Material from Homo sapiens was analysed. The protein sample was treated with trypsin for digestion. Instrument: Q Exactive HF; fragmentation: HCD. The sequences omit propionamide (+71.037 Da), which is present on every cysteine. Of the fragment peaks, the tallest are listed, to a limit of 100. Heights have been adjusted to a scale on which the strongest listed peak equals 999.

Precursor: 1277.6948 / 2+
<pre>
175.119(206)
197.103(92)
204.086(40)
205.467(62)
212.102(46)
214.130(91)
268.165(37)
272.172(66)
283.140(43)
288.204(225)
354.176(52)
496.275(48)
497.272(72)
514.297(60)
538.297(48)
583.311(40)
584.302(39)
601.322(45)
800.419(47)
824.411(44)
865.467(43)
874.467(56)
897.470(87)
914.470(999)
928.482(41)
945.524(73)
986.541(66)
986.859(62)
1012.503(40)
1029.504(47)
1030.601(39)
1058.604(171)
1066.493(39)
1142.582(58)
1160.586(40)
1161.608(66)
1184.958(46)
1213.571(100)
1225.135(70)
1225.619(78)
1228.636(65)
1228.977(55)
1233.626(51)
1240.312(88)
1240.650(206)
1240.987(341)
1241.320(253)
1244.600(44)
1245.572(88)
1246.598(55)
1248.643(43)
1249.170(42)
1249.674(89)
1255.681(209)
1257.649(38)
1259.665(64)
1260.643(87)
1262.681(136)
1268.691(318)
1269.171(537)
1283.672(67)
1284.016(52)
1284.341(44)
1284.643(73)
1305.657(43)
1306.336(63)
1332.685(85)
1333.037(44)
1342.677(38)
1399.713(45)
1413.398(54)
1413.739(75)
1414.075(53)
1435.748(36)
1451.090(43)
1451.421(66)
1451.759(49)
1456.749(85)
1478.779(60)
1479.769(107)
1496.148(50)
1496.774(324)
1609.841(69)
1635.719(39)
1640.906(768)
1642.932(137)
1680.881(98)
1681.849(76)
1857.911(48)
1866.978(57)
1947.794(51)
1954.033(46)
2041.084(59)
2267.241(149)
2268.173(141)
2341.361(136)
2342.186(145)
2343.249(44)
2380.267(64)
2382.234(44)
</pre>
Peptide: GRPYTLSVALPGSILDNAQSPELR
Probability: 99%
Next best: none in contention
Modifications: none; Share of listed intensity explained: 55%; Backbone bonds with an ion: 17 of 23
Assignments: {"y1": 175.119, "b2-NH3": 197.103, "b2": 214.130, "internal-LPG": 268.165, "y2": 288.204, "y4-NH3": 497.272, "y4": 514.297, "y5-H2O": 583.311, "y5-NH3": 584.302, "y5": 601.322, "y7": 800.419, "b8": 874.467, "y8": 914.470, "b9-NH3": 928.482, "b9": 945.524, "y9": 1029.504, "a10": 1030.601, "b10": 1058.604, "y10": 1142.582, "y23-NH3++": 1240.650, "y23++": 1249.170, "y23++ 13C": 1249.674, "y11": 1255.681, "precursor-H2O++": 1268.691, "precursor-NH3++": 1269.171, "y12": 1342.677, "y13": 1399.713, "y14-H2O": 1478.779, "y14-NH3": 1479.769, "y14": 1496.774, "y15": 1609.841, "b16": 1640.906, "y16": 1680.881, "y18": 1866.978, "b19": 1954.033, "b20": 2041.084, "b23": 2380.267}